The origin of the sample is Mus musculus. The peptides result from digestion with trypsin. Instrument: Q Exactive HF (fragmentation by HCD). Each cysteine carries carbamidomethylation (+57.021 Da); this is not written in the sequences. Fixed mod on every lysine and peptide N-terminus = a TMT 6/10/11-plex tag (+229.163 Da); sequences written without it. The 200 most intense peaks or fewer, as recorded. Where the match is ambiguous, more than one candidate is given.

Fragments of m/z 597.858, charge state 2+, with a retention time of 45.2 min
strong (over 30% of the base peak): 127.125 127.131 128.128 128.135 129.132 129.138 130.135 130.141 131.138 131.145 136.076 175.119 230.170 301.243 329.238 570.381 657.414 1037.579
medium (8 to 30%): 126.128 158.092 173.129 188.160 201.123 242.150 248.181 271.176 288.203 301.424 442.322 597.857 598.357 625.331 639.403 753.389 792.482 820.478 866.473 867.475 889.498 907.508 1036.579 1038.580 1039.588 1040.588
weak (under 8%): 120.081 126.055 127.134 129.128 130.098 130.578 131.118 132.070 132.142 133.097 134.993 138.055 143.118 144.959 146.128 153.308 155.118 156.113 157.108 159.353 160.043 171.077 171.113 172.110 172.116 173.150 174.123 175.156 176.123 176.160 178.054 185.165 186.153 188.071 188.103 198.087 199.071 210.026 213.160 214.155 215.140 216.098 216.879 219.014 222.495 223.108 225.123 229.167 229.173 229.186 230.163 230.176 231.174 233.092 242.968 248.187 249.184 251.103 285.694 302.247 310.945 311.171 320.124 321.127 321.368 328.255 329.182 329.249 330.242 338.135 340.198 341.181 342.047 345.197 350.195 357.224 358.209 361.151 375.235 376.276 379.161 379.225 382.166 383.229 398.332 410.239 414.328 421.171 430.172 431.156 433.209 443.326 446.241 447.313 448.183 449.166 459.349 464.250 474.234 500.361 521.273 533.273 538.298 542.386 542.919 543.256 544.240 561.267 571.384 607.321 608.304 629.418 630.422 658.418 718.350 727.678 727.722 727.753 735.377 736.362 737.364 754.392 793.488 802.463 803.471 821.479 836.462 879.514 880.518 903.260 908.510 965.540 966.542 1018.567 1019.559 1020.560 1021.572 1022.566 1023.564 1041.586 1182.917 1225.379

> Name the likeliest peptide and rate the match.
VIQSYSIR [0.99]

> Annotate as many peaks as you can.
175.12 y1, 288.20 y2, 375.24 y3, 538.30 y4, 625.33 y5, 753.39 y6, 866.47 y7, 329.24 b1, 442.32 b2, 570.38 b3, 657.41 b4, 820.48 b5, 907.51 b6, 157.11 y1-H2O, 158.09 y1-NH3, 271.18 y2-NH3, 357.22 y3-H2O, 358.21 y3-NH3, 521.27 y4-NH3, 607.32 y5-H2O, 608.30 y5-NH3, 735.38 y6-H2O, 736.36 y6-NH3, 639.40 b4-H2O, 802.46 b5-H2O, 889.50 b6-H2O, 301.24 a1, 414.33 a2, 542.39 a3, 629.42 a4, 792.48 a5, 879.51 a6, 597.86 precursor^2, 173.13 int SI-CO, 188.10 int QS-CO, 198.09 int QS-H2O, 201.12 int SI, 214.16 int IQ-CO, 216.10 int QS, 223.11 int SY-CO, 233.09 int SY-H2O, 242.15 int IQ, 251.10 int SY, 311.17 int IQS-H2O, 320.12 int SYS-H2O, 329.18 int IQS, 338.14 int SYS, 361.15 int QSY-H2O, 379.16 int QSY, 136.08 imm. Y, 230.17 tag ion, 126.13 tag reporter, 127.13 tag reporter, 127.13 tag reporter, 127.13 tag reporter, 128.13 tag reporter, 128.14 tag reporter, 129.13 tag reporter, 129.13 tag reporter, 129.14 tag reporter, 130.14 tag reporter, 130.14 tag reporter, 131.14 tag reporter, 131.15 tag reporter, 132.14 tag reporter 13C, 176.12 y1 13C, 231.17 tag ion 13C, 302.25 a1 13C, 321.13 int SYS-H2O 13C, 330.24 b1 13C, 443.33 b2 13C, 571.38 b3 13C, 598.36 precursor^2 13C, 630.42 a4 13C, 658.42 b4 13C, 737.36 y6-NH3 13C, 754.39 y6 13C, 793.49 a5 13C, 803.47 b5-H2O 13C, 821.48 b5 13C, 867.48 y7 13C, 880.52 a6 13C, 908.51 b6 13C

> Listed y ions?
y1, y2, y3, y4, y5, y6 and y7.

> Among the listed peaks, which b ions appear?
b1, b2, b3, b4, b5 and b6.

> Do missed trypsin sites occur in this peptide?
No.

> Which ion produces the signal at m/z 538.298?
That's y4 at m/z 538.298, in other words the last 4 residues (YSIR), charge 1+.